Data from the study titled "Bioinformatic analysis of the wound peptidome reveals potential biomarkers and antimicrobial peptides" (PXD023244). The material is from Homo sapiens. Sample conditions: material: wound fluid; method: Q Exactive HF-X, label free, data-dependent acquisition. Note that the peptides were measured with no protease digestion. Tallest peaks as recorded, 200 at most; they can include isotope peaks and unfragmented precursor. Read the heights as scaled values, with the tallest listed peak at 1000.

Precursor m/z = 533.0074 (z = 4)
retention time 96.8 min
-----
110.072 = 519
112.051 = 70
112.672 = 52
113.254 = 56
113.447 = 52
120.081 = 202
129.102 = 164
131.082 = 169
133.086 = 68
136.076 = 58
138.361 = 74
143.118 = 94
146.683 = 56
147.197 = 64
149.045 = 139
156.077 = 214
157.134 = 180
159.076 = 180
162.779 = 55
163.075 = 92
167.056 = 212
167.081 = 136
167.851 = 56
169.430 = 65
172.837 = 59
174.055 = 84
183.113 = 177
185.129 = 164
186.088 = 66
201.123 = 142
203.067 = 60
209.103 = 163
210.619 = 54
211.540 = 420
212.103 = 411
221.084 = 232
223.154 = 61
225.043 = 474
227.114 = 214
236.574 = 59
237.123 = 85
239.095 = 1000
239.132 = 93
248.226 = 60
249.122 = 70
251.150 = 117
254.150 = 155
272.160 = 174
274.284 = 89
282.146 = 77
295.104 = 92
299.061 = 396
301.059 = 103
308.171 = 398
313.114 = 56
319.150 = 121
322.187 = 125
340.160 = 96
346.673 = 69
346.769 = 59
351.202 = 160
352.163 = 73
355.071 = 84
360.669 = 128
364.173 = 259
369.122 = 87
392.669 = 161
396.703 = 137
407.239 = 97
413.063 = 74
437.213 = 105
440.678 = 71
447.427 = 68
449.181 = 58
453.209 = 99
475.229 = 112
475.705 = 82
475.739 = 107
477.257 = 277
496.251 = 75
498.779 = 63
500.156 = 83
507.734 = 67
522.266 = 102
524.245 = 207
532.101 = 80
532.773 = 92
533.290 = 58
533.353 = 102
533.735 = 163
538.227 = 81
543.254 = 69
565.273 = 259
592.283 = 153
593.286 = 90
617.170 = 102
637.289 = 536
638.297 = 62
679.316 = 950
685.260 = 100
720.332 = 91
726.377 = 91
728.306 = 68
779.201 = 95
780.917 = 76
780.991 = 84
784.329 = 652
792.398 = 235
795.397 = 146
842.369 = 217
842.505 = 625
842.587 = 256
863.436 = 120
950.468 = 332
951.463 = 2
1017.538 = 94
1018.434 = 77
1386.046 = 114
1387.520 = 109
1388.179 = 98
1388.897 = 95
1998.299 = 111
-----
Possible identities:
1) VAHVDDM(ox)PNALSALSDLHAH, 99%
Residues the ladder does not order: V1-H3, P8-L11
Ion assignments: [(156.08, "y1"), (227.11, "y2"), (364.17, "y3"), (477.26, "y4"), (239.13, "y4 2+"), (592.28, "y5"), (679.32, "y6"), (340.16, "y6 2+"), (792.40, "y7"), (396.70, "y7 2+"), (863.44, "y8"), (950.47, "y9"), (475.74, "y9 2+"), (308.17, "b3"), (407.24, "b4"), (522.27, "b5"), (637.29, "b6"), (319.15, "b6 2+"), (784.33, "b7"), (392.67, "b7 2+"), (209.10, "y2-H2O"), (720.33, "b7-CH4SO"), (143.12, "a2"), (254.15, "ALS-H2O internal"), (272.16, "ALS internal"), (322.19, "LHA internal"), (352.16, "HVD internal"), (437.21, "DLHA internal"), (453.21, "SDLH internal"), (110.07, "imm(H)"), (593.29, "y5 iso1"), (638.30, "b6 iso1"), (951.46, "y9 iso1")]